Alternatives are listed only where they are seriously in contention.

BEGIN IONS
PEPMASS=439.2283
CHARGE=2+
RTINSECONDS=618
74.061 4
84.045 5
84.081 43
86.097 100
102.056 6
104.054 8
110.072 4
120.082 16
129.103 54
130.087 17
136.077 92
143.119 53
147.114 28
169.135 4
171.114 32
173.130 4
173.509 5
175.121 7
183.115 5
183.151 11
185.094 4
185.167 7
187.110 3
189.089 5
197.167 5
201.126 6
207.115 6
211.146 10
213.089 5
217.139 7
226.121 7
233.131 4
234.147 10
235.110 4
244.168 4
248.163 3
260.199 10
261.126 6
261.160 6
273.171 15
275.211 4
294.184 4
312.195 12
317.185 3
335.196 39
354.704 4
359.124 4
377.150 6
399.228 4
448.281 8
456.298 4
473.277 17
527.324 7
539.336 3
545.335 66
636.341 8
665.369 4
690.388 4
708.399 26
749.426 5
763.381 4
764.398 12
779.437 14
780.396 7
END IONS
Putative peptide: PDENFKK - outside chance, 35% / none of these - favoured, 65%
What each peak is: 84.045 (E-H2O immonium), 84.081 (K-NH3 immonium), 102.056 (E immonium), 120.082 (F immonium), 129.103 (y1-H2O), 130.087 (y1-NH3), 147.114 (y1), 185.094 (a2), 213.089 (b2), 275.211 (y2), 665.369 (y5), 780.396 (y6)

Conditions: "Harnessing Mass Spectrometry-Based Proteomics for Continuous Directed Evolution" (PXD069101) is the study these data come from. The analysed material came from Saccharomyces cerevisiae. Yeast OrthoRep populations carrying the Arabidopsis methionine synthases AtMS1 or AtMS2 were continuously evolved under rising selenomethionine in methionine-free medium. Label-free untargeted proteomics compared evolved with unevolved (starter) populations of each enzyme to assess target enzyme abundance and host methionine metabolic adaptation. The sample: method: nano C18 LC, Orbitrap Fusion DDA, label-free. Cleaved with trypsin. Fragmentation type: HCD.